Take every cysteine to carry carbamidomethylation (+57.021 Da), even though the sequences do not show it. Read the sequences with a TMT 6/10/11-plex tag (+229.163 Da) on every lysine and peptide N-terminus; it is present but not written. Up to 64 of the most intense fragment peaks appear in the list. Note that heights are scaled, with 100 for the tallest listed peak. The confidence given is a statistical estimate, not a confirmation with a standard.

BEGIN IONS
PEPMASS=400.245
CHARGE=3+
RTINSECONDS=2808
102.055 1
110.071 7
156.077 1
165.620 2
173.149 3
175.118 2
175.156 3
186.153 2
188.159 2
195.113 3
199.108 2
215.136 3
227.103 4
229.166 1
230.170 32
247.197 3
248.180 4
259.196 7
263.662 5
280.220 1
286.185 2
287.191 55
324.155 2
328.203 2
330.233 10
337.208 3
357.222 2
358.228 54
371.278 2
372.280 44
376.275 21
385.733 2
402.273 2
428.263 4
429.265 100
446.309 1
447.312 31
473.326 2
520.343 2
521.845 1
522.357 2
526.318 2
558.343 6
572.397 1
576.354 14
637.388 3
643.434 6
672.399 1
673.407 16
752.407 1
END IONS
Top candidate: QAPPEAK
Confidence in the match: secure
Modifications: only the fixed ones; Calculated monoisotopic mass: 1197.7123 Da; Bond coverage: 6 of 6; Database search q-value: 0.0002; Order not fixed by the main ion series: none
Fragment assignments: 376.275 y1 | 447.312 y2 | 576.354 y3 | 673.407 y4 | 337.208 y4²⁺ | 385.733 y5²⁺ | 358.228 b1 | 429.265 b2 | 526.318 b3 | 752.407 b5 | 558.343 y3-H2O | 328.203 y4-H2O²⁺ | 330.233 a1 | 195.113 int(PP) | 199.108 int(PE-CO) | 227.103 int(PE) | 324.155 int(PPE) | 102.055 immonium E | 230.170 tag ion

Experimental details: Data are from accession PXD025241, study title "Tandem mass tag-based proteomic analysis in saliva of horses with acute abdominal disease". Species sampled: Equus caballus. Conditions of this sample: material: saliva; mixed conditions: acute abdominal disease and healthy horses with pooled internal standard. The enzyme used for digestion was trypsin. Instrument = Q Exactive Plus.